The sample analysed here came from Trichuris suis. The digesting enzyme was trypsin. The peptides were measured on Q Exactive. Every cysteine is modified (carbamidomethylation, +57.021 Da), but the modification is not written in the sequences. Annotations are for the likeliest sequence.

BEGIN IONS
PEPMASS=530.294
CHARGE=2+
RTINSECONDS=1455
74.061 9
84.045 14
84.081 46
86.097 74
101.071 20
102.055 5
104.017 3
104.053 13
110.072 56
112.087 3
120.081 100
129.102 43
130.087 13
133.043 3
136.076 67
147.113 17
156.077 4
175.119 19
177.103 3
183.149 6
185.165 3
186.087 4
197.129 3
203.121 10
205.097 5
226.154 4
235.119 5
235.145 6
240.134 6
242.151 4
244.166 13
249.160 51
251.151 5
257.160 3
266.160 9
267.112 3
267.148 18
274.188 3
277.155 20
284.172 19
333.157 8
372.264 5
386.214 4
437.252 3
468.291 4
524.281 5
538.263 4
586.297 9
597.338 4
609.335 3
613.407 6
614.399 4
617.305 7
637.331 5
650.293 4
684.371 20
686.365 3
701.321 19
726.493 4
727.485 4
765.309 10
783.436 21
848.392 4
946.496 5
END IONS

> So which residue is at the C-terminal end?
Lysine, i.e. K.

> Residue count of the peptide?
9 residues in total.

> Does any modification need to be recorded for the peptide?
No.

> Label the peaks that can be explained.
86.097 imm. L/I
136.076 imm. Y
110.072 imm. H
249.160 a2
84.081 imm. K-NH3
129.102 y1-H2O
783.436 y7
684.371 y6
277.155 b2
284.172 y2
267.148 y2-NH3
147.113 y1
84.045 imm. E-H2O
130.087 y1-NH3
266.160 y2-H2O
946.496 y8
102.055 imm. E
251.151 internal LH
468.291 y4
597.338 y5

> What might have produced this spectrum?
LYVSEALHK
Estimated confidence: 99%

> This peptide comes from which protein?
Serpin domain-containing protein (M513_05734, A0A085M8C4), residues 303 to 311.

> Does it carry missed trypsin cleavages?
None present.

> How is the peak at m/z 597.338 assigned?
m/z 597.338 represents y5, namely the last 5 residues (EALHK), charge 1+.